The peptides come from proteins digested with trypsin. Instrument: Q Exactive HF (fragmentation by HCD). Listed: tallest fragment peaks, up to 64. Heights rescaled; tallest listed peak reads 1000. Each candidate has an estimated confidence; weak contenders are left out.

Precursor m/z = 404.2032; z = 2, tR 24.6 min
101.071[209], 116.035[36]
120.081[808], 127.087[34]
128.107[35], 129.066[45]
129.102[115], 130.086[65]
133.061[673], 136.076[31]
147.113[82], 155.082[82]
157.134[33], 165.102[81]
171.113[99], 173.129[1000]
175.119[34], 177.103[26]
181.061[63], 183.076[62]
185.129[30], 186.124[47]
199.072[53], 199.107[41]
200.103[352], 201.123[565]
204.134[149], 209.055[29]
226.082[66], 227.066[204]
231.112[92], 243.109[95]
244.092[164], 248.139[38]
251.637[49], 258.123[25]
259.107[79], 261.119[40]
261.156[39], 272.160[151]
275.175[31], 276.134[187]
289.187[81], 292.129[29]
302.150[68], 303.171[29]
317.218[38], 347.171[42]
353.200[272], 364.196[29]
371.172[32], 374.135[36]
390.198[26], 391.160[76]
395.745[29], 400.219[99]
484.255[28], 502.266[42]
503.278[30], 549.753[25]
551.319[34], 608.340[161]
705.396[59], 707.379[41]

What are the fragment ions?
y1 +N 133.061, y2 +Q 261.119, b2 +SL 201.123, b3 +A 272.160, b4 +Q 400.219, y1-NH3 116.035, y2-H2O 243.109, y2-NH3 244.092, y3-NH3 391.160, a2 173.129, int(LA-CO) 157.134, int(LA) 185.129, int(AQ) 200.103, int(QF-CO) 248.139, int(QF) 276.134, int(AQF) 347.171, imm(Q) 101.071, imm(F) 120.081

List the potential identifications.
SLAQFQN (highly likely)